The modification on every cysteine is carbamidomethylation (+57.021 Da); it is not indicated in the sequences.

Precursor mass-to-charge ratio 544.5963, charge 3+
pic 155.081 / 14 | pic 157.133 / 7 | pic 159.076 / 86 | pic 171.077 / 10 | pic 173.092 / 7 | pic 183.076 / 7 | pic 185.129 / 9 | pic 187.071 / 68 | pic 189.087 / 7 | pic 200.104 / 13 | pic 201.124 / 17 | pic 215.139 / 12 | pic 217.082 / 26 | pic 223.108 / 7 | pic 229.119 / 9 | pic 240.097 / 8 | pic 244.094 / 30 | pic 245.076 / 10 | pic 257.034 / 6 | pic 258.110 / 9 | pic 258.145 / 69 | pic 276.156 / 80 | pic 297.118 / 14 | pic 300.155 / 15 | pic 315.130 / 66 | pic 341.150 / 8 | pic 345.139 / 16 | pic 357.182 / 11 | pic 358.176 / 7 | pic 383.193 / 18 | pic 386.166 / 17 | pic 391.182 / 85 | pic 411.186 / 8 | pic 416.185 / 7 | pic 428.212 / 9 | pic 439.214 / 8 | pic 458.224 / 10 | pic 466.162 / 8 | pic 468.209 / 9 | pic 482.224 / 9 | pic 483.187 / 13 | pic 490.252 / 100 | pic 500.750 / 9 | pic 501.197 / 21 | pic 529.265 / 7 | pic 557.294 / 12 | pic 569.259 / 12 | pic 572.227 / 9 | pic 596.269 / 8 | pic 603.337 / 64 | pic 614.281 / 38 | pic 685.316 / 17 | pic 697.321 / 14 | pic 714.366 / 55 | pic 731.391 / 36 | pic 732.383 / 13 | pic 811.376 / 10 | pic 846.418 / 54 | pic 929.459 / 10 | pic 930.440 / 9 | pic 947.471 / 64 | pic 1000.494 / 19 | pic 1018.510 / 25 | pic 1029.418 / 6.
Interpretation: GEQADLATDQLVDEK - 99%
Monoisotopic mass: 1630.7686 Da
Cleavages seen: 12 of 14
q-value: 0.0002
Protein: Uncharacterized protein (RvY_02173-1, A0A1D1UMK1)
Organism: Ramazzottius varieornatus
Precursor neutral mass: 1630.767 Da
Order taken from the database: G1-E2, E14-K15
Annotation: y2 at 276.16; y3 at 391.18; y4 at 490.25; y5 at 603.34; y6 at 731.39; y7 at 846.42; y8 at 947.47; y9 at 1018.51; b2 at 187.07; b3 at 315.13; b4 at 386.17; b5 at 501.20; b6 at 614.28; b7 at 685.32; y2-18 at 258.15; y6-17 at 714.37; y8-18 at 929.46; y8-17 at 930.44; y9-18 at 1000.49; y9-18^2 at 500.75; y10-18^2 at 557.29; b3-18 at 297.12; b5-18 at 483.19; b6-18 at 596.27; a2 at 159.08; internal-AT-18 at 155.08; internal-LA-28 at 157.13; internal-AT at 173.09; internal-LA at 185.13; internal-TD-28 at 189.09; internal-QA at 200.10; internal-DL-28 at 201.12; internal-TD at 217.08; internal-DL at 229.12; internal-EQ-18 at 240.10; internal-DQ at 244.09; internal-DE at 245.08; internal-EQ at 258.11; internal-ADL at 300.16; internal-TDQ at 345.14; internal-QADL at 428.21; internal-TDQL at 458.22

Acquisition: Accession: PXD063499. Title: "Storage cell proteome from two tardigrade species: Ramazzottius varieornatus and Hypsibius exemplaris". The study covers Ramazzottius varieornatus and Hypsibius exemplaris. The sample: material: storage cells; treatment: starved 48 h. Proteolytic enzyme: trypsin. MS/MS on Orbitrap Exploris 480, fragmentation by HCD.